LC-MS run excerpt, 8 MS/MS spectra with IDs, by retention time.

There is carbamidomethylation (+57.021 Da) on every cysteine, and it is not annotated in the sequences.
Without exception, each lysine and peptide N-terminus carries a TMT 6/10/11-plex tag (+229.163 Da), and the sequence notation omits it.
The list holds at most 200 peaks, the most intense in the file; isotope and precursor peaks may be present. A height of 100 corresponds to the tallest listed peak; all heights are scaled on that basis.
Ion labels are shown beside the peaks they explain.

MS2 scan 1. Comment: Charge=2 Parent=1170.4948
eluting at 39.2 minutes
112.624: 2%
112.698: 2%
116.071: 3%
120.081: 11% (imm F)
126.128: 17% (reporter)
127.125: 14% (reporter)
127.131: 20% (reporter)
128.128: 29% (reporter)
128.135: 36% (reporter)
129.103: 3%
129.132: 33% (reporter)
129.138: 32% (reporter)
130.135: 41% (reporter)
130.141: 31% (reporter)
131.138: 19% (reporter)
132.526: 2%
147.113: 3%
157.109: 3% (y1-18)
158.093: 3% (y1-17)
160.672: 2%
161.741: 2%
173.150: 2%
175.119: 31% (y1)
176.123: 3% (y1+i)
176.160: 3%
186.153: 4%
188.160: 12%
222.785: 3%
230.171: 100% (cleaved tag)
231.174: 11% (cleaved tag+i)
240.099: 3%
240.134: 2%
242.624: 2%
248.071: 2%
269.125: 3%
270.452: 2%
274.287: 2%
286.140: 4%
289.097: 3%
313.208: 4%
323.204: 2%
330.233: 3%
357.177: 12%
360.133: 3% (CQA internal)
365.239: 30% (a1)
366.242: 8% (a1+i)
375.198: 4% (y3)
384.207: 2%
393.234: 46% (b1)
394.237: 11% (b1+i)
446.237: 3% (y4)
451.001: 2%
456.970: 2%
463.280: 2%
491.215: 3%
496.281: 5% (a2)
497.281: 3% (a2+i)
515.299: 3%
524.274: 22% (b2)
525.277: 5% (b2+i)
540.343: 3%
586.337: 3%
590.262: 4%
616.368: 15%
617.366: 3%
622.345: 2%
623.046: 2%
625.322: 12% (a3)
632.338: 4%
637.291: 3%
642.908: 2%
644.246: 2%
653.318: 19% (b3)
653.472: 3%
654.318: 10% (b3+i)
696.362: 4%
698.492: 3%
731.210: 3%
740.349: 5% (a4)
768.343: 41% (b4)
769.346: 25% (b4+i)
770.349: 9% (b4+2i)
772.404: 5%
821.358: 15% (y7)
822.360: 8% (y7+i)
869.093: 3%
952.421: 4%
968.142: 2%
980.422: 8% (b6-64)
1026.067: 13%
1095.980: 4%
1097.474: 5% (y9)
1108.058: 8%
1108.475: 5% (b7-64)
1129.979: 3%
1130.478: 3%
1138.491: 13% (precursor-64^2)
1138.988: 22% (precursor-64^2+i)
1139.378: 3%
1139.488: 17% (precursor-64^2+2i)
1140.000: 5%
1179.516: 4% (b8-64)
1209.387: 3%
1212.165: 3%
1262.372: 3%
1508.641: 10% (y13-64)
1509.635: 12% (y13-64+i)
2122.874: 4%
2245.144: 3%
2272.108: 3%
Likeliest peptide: YMEDM[Oxidation]EQAFESCQAAER
Confidence in the match: 0.99
Protein match: Protein kinase C and casein kinase II substrate protein 3 (Pacsin3, Q99JB8)
Residues: 220-236

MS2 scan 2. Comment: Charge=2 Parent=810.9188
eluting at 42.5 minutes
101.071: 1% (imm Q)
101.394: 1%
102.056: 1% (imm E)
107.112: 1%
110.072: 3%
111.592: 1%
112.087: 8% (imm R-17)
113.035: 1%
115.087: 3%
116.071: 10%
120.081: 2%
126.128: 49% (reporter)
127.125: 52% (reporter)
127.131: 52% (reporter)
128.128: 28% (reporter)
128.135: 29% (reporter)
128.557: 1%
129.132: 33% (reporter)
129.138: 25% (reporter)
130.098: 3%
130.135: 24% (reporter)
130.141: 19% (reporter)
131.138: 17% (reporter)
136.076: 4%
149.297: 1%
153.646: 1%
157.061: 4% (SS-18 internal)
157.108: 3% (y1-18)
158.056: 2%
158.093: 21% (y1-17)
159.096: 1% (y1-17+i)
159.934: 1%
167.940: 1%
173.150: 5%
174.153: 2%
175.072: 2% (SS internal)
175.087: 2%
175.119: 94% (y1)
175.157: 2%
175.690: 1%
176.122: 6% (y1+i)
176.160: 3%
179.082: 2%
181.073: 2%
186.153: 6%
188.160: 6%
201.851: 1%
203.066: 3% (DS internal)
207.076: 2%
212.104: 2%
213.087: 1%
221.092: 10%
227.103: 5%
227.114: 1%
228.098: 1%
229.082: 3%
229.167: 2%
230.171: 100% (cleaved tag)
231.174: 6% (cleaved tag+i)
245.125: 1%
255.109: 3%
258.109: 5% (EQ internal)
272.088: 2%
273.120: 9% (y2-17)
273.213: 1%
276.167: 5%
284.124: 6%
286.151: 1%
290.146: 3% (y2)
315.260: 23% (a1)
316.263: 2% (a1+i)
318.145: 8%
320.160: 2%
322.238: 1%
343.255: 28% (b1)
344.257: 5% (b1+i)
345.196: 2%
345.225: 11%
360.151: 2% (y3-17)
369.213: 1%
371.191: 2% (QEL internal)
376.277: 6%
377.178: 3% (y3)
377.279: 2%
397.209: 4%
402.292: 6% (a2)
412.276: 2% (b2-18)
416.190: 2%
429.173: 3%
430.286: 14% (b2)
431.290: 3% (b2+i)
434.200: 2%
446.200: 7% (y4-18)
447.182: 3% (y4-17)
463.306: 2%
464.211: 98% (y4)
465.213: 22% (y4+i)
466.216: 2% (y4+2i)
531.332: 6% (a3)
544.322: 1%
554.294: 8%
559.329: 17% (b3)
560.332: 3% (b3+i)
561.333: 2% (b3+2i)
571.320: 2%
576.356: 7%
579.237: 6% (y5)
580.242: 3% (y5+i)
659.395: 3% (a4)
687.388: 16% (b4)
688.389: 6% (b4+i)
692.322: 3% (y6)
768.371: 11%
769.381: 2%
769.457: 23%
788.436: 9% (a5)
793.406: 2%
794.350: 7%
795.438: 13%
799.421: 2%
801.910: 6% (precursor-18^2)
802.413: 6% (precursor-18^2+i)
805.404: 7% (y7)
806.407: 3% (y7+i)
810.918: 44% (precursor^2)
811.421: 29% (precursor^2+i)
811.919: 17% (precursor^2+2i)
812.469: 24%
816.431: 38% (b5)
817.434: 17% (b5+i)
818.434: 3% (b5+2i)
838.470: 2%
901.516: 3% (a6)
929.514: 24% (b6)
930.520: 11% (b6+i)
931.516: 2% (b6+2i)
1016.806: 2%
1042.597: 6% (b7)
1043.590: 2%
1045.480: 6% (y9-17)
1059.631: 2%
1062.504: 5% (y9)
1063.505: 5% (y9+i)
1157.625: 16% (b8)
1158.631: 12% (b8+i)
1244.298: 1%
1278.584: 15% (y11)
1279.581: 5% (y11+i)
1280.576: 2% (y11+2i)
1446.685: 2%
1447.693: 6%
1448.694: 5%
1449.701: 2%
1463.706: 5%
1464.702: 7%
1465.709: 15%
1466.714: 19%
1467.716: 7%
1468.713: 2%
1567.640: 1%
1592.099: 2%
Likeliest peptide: LSEQELLDSSDR
Confidence in the match: 0.99
Protein match: Myosin, heavy polypeptide 13, skeletal muscle (Myh13, B1AR69)
Residues: 1705-1716

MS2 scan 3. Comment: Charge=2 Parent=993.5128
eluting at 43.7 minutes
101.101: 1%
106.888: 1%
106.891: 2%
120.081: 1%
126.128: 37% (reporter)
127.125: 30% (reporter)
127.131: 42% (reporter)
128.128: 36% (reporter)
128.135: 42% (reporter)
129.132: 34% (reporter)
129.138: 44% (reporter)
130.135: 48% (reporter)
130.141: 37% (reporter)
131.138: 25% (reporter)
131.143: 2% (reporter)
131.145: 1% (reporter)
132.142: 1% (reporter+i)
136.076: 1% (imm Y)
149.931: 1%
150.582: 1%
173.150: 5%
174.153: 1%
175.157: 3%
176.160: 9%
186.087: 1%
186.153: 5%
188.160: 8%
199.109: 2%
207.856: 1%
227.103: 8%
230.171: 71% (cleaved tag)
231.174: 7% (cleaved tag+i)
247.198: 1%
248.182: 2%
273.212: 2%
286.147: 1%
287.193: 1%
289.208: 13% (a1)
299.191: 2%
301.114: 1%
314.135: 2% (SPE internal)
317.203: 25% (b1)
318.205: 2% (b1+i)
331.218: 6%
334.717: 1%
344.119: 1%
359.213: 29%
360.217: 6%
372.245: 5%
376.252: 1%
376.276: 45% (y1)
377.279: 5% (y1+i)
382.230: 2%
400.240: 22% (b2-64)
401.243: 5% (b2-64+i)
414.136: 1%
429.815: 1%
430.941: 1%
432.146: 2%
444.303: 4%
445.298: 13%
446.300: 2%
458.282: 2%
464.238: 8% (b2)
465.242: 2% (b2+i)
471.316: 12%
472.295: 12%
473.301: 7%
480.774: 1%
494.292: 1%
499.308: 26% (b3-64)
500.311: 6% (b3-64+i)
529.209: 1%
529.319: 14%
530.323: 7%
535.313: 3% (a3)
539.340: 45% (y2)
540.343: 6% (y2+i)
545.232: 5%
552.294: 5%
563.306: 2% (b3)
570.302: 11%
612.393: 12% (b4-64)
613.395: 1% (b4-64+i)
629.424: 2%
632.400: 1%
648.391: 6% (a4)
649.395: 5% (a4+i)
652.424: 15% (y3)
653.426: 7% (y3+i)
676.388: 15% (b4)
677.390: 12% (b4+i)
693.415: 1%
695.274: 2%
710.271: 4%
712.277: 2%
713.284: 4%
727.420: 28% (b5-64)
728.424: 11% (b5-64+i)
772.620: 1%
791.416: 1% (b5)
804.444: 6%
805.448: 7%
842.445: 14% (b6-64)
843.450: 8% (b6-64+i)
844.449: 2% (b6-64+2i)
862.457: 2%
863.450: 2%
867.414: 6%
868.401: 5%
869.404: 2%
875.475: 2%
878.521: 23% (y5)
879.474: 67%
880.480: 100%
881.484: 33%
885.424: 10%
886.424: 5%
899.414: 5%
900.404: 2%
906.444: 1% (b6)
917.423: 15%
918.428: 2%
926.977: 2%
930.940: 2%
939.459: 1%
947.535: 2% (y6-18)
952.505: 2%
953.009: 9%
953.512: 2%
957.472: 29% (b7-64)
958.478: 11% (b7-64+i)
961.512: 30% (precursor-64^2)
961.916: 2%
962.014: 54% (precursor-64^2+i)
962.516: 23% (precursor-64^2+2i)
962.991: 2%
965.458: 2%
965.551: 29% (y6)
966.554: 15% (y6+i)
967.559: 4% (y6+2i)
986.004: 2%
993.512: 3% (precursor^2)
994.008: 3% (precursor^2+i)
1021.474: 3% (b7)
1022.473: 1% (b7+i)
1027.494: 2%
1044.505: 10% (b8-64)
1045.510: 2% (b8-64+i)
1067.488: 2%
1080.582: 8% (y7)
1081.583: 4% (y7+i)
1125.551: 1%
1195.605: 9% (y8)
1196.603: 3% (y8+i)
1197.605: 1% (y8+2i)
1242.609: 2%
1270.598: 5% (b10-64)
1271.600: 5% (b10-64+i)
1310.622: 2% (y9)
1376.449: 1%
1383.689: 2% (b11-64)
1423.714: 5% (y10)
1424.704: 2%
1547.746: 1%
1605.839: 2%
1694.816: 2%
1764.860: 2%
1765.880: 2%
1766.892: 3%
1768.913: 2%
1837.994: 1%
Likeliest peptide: SM[Oxidation]VLDDDSPEIYK
Confidence in the match: 0.99
Protein match: Nexilin (Nexn, Q7TPW1)
Residues: 281-293

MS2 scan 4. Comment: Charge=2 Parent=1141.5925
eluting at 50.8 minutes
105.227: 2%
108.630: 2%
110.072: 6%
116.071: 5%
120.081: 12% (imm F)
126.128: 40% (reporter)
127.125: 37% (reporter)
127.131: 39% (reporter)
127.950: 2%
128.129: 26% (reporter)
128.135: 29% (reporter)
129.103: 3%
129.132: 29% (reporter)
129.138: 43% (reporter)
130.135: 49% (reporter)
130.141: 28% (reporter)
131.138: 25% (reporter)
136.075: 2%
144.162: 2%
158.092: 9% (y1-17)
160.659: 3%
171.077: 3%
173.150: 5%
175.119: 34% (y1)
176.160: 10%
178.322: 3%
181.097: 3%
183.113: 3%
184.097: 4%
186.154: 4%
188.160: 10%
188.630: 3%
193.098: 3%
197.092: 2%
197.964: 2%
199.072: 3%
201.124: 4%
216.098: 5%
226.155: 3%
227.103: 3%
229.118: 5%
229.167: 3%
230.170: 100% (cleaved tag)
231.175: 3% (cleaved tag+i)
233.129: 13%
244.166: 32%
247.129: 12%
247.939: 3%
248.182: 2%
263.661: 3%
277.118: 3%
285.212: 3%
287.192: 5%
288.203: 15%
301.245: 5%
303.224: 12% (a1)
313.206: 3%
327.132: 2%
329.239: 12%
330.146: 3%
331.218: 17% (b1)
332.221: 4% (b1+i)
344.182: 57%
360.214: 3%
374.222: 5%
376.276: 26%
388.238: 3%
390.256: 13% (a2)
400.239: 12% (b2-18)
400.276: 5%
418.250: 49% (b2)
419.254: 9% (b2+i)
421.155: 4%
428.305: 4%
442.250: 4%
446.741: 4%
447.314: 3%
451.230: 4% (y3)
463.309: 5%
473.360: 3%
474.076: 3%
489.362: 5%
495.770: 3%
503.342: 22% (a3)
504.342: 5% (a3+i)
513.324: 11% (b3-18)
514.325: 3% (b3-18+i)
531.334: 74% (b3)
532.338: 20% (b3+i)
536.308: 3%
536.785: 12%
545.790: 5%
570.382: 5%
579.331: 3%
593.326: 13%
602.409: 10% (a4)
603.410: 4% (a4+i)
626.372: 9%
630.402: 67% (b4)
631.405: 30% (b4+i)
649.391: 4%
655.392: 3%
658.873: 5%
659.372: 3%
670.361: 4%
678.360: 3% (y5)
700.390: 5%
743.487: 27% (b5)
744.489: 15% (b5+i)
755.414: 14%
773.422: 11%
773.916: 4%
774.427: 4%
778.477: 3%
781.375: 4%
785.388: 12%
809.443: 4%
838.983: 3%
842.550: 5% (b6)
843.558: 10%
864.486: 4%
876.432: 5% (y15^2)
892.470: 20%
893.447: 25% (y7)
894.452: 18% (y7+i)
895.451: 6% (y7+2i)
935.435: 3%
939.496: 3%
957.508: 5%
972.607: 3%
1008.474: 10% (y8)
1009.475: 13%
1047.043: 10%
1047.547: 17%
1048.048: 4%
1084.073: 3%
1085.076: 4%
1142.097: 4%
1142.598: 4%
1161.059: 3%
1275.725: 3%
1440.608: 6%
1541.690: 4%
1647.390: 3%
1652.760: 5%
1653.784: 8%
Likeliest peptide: TSLVIVESTDDQSQVFER
Confidence in the match: 0.99
Protein match: Ankyrin-2 (Ank2, Q8C8R3)
Residues: 3785-3802

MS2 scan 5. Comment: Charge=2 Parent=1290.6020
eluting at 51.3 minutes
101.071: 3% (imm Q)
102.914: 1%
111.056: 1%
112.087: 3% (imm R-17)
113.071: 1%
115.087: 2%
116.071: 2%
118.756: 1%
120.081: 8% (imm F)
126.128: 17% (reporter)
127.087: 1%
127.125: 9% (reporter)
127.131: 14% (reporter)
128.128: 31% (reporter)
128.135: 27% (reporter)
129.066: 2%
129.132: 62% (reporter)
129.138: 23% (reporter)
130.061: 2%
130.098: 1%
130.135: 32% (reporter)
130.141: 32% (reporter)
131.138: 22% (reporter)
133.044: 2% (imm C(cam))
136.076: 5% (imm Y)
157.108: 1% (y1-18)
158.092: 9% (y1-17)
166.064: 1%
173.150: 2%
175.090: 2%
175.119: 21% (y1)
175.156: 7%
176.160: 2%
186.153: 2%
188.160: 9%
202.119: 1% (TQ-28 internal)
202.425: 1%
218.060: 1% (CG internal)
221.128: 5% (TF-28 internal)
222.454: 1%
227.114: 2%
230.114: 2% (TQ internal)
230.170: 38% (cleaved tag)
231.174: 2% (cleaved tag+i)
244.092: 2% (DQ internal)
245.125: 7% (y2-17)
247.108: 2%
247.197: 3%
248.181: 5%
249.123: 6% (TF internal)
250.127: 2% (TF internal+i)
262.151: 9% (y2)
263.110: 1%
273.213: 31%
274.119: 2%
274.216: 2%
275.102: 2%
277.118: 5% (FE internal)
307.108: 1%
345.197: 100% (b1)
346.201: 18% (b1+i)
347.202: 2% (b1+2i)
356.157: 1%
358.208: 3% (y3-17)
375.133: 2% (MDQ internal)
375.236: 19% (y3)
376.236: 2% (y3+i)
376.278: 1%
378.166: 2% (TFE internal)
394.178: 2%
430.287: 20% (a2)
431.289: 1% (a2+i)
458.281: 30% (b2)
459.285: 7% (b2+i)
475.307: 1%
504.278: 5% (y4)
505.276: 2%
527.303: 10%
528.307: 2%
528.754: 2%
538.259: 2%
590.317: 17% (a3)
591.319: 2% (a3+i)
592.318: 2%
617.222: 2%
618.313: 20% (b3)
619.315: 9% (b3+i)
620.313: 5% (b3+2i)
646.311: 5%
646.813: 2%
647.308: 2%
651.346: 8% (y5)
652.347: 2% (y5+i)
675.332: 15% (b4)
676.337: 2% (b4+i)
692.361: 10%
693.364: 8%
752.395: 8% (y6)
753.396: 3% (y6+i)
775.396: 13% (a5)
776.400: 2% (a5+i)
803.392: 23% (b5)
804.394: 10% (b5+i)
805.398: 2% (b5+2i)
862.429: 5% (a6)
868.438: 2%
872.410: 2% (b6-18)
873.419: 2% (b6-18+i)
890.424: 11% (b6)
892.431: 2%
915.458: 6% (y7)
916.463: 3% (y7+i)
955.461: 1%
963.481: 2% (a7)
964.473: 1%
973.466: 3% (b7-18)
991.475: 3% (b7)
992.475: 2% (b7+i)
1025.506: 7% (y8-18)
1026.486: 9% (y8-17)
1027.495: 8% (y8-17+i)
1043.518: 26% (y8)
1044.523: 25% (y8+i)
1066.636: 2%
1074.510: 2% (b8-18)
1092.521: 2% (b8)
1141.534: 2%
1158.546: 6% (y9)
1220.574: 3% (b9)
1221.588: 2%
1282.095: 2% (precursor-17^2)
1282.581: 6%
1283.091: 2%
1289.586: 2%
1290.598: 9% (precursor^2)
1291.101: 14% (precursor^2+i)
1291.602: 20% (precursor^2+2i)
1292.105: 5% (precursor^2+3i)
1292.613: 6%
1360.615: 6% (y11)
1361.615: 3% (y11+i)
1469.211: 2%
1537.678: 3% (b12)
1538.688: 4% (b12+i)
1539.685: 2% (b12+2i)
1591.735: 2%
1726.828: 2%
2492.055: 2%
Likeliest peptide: DLCGQSTTQAMDQYTFELSR
Confidence in the match: 0.99
Protein match: Vitamin D-binding protein (Gc, P21614)
Residues: 333-352

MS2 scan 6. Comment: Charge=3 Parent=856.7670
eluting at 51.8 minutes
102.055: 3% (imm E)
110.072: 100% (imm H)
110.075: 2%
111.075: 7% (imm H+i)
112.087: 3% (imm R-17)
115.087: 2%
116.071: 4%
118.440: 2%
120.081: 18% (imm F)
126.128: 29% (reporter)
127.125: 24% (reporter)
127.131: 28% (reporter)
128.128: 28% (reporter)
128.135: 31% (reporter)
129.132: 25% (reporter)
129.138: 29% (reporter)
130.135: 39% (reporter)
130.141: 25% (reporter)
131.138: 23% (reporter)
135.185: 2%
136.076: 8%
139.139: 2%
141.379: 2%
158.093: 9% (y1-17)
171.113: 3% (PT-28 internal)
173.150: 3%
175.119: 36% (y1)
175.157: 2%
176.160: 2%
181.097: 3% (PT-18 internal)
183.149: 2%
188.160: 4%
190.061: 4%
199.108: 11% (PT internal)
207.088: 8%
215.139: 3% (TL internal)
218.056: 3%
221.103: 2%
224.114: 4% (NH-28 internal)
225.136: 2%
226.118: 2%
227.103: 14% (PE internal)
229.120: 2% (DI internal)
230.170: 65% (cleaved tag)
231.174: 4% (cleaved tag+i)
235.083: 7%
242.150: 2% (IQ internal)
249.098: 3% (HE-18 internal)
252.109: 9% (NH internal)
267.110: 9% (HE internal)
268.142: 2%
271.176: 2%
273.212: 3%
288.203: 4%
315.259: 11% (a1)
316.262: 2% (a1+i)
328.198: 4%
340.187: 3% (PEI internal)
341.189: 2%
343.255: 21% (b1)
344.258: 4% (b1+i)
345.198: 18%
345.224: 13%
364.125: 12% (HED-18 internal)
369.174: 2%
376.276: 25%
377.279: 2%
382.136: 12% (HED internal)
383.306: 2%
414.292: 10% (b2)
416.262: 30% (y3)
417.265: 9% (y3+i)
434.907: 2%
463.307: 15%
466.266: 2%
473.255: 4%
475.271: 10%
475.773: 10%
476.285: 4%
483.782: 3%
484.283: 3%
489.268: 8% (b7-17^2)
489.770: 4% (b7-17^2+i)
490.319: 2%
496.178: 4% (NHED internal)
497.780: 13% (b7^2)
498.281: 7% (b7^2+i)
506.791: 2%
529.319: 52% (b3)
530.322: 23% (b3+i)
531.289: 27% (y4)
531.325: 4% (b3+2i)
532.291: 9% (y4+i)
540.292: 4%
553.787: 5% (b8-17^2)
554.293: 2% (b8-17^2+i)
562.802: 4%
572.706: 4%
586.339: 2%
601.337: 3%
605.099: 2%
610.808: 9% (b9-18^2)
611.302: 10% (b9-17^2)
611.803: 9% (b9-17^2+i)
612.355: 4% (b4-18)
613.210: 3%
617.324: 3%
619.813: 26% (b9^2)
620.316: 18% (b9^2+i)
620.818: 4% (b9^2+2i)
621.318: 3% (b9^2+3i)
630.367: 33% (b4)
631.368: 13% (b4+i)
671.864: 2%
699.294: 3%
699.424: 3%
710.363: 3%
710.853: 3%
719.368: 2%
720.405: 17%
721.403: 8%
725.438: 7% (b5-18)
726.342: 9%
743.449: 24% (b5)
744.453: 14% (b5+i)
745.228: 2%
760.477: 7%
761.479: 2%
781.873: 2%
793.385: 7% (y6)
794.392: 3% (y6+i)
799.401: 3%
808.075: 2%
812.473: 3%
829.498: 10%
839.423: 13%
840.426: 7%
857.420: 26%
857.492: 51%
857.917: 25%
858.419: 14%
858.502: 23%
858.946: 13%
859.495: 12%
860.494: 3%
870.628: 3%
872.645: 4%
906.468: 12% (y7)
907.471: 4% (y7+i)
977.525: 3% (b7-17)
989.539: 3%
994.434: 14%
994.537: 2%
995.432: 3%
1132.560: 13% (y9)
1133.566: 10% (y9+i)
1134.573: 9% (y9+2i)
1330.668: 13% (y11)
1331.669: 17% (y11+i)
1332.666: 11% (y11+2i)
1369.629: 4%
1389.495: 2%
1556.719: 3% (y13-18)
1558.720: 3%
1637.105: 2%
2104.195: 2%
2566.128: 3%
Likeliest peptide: LADTLNHEDPTPEIFDDIQR
Confidence in the match: 0.95
Protein match: Sorting nexin-13 (Snx13, Q6PHS6)
Residues: 468-487

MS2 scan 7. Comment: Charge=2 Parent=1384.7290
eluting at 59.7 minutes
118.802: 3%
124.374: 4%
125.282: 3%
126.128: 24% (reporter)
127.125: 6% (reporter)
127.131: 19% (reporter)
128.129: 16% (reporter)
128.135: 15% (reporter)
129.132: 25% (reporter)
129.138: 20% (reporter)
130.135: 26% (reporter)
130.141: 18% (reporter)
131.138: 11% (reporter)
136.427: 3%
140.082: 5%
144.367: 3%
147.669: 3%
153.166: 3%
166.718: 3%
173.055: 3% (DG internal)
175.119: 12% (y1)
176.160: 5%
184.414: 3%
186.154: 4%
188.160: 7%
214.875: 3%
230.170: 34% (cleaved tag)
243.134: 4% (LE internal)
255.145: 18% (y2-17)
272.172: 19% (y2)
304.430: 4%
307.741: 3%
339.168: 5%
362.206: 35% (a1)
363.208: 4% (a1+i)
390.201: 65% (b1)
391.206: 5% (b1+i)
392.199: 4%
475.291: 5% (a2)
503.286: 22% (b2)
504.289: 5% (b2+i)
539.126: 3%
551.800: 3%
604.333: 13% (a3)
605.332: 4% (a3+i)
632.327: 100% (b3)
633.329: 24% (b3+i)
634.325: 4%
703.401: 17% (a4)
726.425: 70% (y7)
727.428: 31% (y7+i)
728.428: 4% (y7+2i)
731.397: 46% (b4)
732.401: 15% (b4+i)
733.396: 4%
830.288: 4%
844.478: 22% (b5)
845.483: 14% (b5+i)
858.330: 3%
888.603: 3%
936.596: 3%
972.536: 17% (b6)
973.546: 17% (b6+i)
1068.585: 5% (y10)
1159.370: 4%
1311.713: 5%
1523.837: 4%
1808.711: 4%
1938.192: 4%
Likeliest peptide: CLEVLQASDNVLENLDGVANLPR
Confidence in the match: 0.99
Protein match: Geranylgeranyl transferase type-2 subunit alpha (Rabggta, Q9JHK4)
Residues: 487-509

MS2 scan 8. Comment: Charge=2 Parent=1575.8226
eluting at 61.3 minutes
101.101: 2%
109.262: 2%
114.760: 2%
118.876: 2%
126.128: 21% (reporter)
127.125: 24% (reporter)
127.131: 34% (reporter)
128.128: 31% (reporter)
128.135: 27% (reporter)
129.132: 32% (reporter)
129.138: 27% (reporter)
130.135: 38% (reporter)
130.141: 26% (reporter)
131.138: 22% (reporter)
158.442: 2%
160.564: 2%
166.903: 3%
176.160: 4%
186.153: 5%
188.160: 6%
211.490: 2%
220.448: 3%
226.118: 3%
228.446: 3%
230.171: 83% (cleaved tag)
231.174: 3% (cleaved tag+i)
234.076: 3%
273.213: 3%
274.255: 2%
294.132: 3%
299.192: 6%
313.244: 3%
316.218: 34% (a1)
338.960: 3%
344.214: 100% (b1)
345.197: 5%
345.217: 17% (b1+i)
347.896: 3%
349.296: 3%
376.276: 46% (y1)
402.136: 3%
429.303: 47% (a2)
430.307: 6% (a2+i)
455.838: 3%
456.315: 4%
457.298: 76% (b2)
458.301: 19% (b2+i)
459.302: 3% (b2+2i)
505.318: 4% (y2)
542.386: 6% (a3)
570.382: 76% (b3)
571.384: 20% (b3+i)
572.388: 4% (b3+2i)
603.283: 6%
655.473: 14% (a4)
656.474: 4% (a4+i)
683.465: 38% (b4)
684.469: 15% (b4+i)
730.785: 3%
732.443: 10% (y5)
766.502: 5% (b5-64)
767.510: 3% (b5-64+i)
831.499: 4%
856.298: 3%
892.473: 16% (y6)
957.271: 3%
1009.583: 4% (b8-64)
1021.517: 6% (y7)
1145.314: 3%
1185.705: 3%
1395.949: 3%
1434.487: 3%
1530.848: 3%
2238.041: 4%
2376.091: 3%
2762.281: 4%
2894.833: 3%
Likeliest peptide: NILIM[Oxidation]AGDEASTIAEIIEECGGLEK
Confidence in the match: 0.90
Protein match: Importin subunit alpha-4 (Kpna3, O35344)
Residues: 437-461

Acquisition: Sample organism: Mus musculus. Sample conditions: strain: C57BL/6 background; material: tibialis anterior muscle; health: mixed: healthy and Duchenne muscular dystrophy models; time: 80 weeks of age; multiplexed genotypes: wild type, mdx, mdx52 (3 mice each); fraction: IEF fraction 10. The proteins were cleaved with trypsin. Measured on Q Exactive (HCD).